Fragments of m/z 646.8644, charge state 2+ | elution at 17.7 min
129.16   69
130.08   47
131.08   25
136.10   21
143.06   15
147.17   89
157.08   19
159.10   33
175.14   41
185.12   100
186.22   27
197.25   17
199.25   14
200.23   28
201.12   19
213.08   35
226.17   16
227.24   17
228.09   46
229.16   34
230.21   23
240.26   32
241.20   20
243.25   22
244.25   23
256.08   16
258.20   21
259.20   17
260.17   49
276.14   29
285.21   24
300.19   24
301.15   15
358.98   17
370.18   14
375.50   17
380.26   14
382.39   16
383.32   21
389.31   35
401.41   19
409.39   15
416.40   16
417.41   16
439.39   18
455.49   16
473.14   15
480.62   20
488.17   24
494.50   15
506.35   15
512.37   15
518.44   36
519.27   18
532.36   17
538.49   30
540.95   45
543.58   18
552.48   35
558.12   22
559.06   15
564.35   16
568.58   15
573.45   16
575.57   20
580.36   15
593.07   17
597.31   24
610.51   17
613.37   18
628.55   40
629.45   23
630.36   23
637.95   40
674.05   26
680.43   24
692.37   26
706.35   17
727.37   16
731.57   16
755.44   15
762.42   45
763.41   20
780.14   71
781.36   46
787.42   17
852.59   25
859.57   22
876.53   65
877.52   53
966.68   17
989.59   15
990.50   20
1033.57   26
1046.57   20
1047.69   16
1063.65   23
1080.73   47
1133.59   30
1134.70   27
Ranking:
  VLNNATKYEIK - 0.99
Mods: none; Elemental formula: C58H97N15O18; Monoisotopic mass: 1291.7136 Da; Error: +0.5 ppm; Share of listed intensity explained: 27%; Backbone bonds with an ion: 9 of 10; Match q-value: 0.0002; From protein: Large ribosomal subunit protein uL23 (rplW, P57589); Residues: 34-44; Precursor neutral mass: 1291.714 Da; Order not shown by the fragments: V1-L2
Fragment annotation:
- a2, 185.12
- y1, 147.17
- y1-H2O, 129.16
- y2, 260.17
- y9, 1080.73
- y9++, 540.95
- precursor-H2O++, 637.95
- y4, 552.48
- b2, 213.08
- y3, 389.31
- b9, 1033.57
- y7, 852.59
- y5, 680.43
- y2-NH3, 243.25
- imm Y, 136.10
- b6, 613.37
- y8, 966.68
- b5, 512.37

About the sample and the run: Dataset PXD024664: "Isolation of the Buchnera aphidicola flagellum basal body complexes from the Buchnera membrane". The sample material stems from Buchnera aphidicola str. APS (Acyrthosiphon pisum). The sample: strain: APS (symbiont of Acyrthosiphon pisum); material: Buchnera cells isolated from pea aphids; host: Acyrthosiphon pisum line LSR1, 4th instar. Proteins were proteolysed with trypsin. The instrument was Orbitrap Fusion. Expect fragment mass errors of up to 0.5 m/z.